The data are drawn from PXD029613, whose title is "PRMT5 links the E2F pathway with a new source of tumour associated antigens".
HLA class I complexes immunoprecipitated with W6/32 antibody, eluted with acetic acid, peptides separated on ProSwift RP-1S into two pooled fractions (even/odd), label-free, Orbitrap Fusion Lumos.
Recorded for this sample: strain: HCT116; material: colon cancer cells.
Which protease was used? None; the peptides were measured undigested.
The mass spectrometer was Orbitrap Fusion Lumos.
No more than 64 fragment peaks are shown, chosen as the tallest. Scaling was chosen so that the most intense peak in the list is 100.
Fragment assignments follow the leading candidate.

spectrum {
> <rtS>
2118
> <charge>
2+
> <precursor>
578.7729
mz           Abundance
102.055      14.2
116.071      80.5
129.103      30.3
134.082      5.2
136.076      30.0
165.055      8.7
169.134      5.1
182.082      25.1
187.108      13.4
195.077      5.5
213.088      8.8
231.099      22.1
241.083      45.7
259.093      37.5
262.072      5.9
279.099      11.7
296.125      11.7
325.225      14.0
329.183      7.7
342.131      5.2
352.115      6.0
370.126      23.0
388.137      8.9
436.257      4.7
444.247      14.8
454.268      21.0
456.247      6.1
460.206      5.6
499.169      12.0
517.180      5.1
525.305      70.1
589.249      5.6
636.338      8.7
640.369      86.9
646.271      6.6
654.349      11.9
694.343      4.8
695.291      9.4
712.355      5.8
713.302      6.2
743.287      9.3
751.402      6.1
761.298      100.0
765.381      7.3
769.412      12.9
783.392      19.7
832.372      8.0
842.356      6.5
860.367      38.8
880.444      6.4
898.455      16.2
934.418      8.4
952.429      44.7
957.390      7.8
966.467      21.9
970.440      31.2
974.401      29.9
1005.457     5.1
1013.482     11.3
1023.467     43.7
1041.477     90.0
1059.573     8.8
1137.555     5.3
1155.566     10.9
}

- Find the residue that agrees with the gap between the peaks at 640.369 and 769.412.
  The distance between the peaks is 129.043, which fits the residue mass of glutamate (E), 129.043.

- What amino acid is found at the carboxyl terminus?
  Proline (P).

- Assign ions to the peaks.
  102.055 is a1, 116.071 is y1, 187.108 is y2, 231.099 is a2, 241.083 is b2-H2O, 259.093 is b2, 325.225 is internal PVK, 329.183 is internal KEA, 370.126 is b3-H2O, 388.137 is b3, 444.247 is y4, 454.268 is internal EPVK, 499.169 is b4-H2O, 517.180 is b4, 525.305 is y5-H2O, 640.369 is y6, 695.291 is b6-H2O, 713.302 is b6, 751.402 is y7-H2O, 769.412 is y7, 880.444 is y8-H2O, 898.455 is y8, 952.429 is b8-H2O, 970.440 is b8, 1013.482 is a9, 1023.467 is b9-H2O, 1041.477 is b9

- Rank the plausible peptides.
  {"EEEEPVKEAP": "99%"}
Probable co-eluting peptide: KTDDEGDVNY (2+), giving 182.082 is y1, 296.125 is y2, 460.206 is b4, 589.249 is b5, 646.271 is b6, 761.298 is b7, 860.367 is b8